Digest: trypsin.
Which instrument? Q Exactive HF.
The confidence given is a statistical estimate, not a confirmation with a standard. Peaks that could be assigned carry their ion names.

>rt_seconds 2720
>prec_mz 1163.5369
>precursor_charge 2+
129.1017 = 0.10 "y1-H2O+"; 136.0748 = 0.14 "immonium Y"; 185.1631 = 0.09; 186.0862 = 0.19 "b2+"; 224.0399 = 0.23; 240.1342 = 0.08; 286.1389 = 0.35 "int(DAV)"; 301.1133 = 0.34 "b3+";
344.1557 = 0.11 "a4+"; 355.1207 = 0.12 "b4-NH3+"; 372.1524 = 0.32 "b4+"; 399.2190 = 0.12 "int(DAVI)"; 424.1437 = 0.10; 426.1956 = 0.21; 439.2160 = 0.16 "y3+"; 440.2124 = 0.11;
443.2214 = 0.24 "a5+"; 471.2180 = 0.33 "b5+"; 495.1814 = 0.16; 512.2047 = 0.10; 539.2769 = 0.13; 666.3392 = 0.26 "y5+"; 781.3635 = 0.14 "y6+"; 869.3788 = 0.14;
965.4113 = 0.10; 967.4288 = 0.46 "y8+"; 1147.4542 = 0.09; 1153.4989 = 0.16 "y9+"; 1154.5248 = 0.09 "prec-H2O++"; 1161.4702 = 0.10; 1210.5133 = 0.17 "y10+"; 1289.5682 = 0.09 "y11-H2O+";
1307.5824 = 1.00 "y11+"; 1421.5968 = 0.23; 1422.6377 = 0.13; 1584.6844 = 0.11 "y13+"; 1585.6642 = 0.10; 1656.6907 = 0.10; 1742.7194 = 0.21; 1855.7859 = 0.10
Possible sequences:
1. GQDAVISAYNPGWGEDNLYEK [secure]
Modified residues: none | Monoisotopic mass: 2325.0550 Da | Error: +1.8 ppm | Share of listed intensity explained: 67% | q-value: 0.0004 | Precursor neutral mass: 2325.059 Da | Order taken from the database: G1-Q2, I6-A8, Y9-N10, G14-E15, N17-L18, Y19-K21